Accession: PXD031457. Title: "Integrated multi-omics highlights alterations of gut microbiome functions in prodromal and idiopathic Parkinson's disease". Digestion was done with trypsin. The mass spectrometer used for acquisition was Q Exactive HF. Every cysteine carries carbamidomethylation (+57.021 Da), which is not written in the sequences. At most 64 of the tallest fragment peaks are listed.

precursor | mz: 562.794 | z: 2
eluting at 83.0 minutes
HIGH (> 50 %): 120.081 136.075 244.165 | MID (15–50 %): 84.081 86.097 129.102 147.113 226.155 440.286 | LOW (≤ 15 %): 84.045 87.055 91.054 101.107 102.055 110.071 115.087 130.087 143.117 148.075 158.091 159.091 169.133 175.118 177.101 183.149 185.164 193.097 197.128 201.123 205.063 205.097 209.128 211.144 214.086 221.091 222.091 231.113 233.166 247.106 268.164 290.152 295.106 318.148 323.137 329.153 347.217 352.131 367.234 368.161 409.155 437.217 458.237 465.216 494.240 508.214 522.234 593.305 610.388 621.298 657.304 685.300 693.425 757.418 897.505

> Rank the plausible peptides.
YGFM(+15.99)GIPVPK
Certainty: confident, 99%

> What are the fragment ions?
244.165  y2
136.075  immonium Y
120.081  immonium F
86.097  immonium L/I
440.286  y4
129.102  y1-18
147.113  y1
226.155  y2-18
84.081  immonium K-17
610.388  y6
221.091  b2
318.148  int. M(+15.99)GI
169.133  int. PV-28
197.128  int. PV
368.161  b3
130.087  y1-17
352.131  int. GFM(+15.99)
193.097  a2
657.304  a6
693.425  y7-64
177.101  int. GF-28
621.298  b6-64
757.418  y7
268.164  int. GIP
897.505  y9-64
183.149  int. IP-28
295.106  int. FM(+15.99)
222.091  b2 iso1
205.063  int. M(+15.99)G
101.107  immonium K
508.214  b5-64
205.097  int. GF
409.155  int. GFM(+15.99)G
685.300  b6
211.144  int. IP
465.216  int. FM(+15.99)GI
367.234  int. GIPV